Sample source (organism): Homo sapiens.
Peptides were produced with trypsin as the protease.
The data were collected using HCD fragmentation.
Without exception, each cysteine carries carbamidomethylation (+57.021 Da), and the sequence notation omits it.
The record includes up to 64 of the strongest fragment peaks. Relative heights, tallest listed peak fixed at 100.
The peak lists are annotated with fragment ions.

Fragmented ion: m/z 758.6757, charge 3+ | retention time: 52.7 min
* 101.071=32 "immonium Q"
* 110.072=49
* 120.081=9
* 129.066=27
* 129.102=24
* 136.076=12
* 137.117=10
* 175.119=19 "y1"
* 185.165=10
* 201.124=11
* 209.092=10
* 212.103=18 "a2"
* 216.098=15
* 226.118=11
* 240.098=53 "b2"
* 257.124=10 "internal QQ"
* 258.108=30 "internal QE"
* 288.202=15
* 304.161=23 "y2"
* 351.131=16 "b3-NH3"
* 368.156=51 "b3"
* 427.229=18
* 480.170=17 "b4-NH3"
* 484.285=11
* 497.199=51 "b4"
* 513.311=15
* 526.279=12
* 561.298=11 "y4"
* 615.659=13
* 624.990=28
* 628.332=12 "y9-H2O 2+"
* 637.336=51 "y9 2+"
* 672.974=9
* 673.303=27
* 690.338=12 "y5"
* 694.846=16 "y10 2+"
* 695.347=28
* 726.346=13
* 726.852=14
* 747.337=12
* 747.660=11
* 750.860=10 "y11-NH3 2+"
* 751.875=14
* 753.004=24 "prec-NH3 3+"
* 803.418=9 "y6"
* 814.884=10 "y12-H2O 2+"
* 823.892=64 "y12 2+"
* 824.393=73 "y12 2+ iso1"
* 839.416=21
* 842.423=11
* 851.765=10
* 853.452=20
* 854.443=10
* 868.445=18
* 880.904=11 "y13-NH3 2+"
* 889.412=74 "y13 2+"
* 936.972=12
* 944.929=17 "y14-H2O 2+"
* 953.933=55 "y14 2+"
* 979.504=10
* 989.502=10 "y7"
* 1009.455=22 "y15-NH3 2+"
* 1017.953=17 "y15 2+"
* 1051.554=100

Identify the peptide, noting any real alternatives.
(-17.03)-QQQEMEEDQRWLEKEER
P(correct): 99%

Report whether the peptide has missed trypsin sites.
2, C-terminal to R10 and K14.